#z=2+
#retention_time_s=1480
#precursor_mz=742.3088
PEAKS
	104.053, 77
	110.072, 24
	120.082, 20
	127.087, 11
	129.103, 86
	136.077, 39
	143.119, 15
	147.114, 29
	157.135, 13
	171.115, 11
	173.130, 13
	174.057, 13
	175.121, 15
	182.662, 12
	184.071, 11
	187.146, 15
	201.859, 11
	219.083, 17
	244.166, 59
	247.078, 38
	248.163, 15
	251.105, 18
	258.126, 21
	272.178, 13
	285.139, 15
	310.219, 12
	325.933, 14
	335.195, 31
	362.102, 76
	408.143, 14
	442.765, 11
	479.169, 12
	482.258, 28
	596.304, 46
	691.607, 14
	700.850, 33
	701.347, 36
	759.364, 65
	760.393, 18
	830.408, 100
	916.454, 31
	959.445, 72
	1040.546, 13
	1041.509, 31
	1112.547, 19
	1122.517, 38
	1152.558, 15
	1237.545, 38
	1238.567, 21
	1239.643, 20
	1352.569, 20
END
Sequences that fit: {"MDDYEAYNFSTK": "99%"}
Elemental formula: C65H90N14O24S; Theoretical neutral mass: 1482.5973 Da; Backbone bonds with an ion: 11 of 11; Protein match: histidine kinase (C3Y92_14775, A0A4P6I3F7); Residues: 41-52; Observed mass: 1482.603 Da
Peak assignments:
m/z 147.114: y1
m/z 248.163: y2
m/z 335.195: y3
m/z 482.258: y4
m/z 596.304: y5
m/z 759.364: y6
m/z 830.408: y7
m/z 959.445: y8
m/z 1122.517: y9
m/z 1237.545: y10
m/z 1352.569: y11
m/z 247.078: b2
m/z 362.102: b3
m/z 129.103: y1-18
m/z 219.083: a2
m/z 408.143: internal DYE
m/z 104.053: Imm-M
m/z 120.082: Imm-F
m/z 136.077: Imm-Y

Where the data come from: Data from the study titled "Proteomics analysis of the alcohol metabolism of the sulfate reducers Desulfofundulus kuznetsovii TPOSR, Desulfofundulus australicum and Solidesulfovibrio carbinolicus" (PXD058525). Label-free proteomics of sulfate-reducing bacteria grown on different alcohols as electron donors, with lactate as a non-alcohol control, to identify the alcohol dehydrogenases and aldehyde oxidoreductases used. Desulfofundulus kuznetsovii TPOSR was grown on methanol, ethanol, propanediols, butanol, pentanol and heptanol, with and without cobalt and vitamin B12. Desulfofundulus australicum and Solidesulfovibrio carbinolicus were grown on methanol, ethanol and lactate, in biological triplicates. Sample details: material: cells; genotype: wild type; treatment: electron donor: ethanol; dose: 20 mM; medium: sulfate basal medium with cobalt and vitamin B12; time: mid-exponential phase. Digestion of the proteins employed trypsin. Spectra were acquired by HCD fragmentation; the instrument was Orbitrap Exploris 480.